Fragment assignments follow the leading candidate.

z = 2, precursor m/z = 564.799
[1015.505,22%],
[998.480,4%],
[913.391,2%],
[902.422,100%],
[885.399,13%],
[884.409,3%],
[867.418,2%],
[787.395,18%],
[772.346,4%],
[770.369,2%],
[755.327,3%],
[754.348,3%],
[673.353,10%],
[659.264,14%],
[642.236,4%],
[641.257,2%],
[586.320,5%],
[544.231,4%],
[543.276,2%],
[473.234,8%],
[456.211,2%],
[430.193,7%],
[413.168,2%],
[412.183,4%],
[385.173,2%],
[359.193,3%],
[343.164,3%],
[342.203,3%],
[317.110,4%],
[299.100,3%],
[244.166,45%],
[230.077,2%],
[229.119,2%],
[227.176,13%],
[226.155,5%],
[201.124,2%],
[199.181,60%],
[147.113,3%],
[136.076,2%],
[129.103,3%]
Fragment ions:
y1+ +K: 147.113
y2+ +P: 244.166
y3+ +D: 359.193
y4+ +N: 473.234
y5+ +L: 586.320
y6+ +S: 673.353
y7+ +N: 787.395
y8+ +D: 902.422
y9+ +I: 1015.505
b2+ +II: 227.176
b3+ +D: 342.203
b5+ +NS: 543.276
y1-H2O+: 129.103
y2-H2O+: 226.155
y4-NH3+: 456.211
y7-NH3+: 770.369
y8-H2O+: 884.409
y8-NH3+: 885.399
y9-NH3+: 998.480
b8-H2O+: 867.418
a2+: 199.181
internal SL: 201.124
internal ID: 229.119
internal DN: 230.077
internal DNS-H2O: 299.100
internal DNS: 317.110
internal IDN: 343.164
internal IDNS: 430.193
Suggested sequence: IIDNSLNDPK
P(correct): 99%
Elemental formula: C48H81N13O18
Bond coverage: 9 of 9
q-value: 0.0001
From protein: Uncharacterized protein LOC113499402 (LOC113499402, A0A7E5W4Y8)
Protein positions: 95-104
Taxon: Trichoplusia ni
Measured neutral mass: 1127.583 Da
Residues whose order the peaks leave open: none

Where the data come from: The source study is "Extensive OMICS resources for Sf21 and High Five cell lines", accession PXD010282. The study covers Spodoptera frugiperda and Trichoplusia ni. Sample conditions: strain: High Five; material: cells; extract: tryptic peptides, high pH reversed-phase prefractionated; method: MaxQuant Andromeda peak list, HCD FTMS. Protease: trypsin. Note that fragments of known charge are reported as if singly charged.